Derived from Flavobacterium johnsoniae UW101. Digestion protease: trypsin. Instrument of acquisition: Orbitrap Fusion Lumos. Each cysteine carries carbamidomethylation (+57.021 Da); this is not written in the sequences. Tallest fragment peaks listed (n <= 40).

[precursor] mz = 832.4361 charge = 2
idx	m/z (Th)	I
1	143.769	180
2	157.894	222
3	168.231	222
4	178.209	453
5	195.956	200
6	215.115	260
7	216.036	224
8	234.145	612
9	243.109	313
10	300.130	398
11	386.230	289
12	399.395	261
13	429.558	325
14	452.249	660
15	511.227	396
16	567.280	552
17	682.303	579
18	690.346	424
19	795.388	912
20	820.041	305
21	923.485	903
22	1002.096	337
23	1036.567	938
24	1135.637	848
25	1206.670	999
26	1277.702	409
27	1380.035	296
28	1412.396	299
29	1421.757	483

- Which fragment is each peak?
  234.145 -> y2 +SK | 452.249 -> y4 +FA | 567.280 -> y5 +D | 682.303 -> y6 +N(deam) | 795.388 -> y7 +L | 923.485 -> y8 +K | 1036.567 -> y9 +I | 1135.637 -> y10 +V | 1206.670 -> y11 +A | 1277.702 -> y12 +A | 1421.757 -> y14 +GS | 243.109 -> b3 +GGQ | 300.130 -> b4 +G | 511.227 -> b7-H2O | 215.115 -> a3

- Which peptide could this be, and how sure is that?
  GGQGSAAVIKLN(deam)DFASK, 99%

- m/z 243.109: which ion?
  The signal at m/z 243.109 corresponds to b3, namely the first 3 residues (GGQ), charge 1+.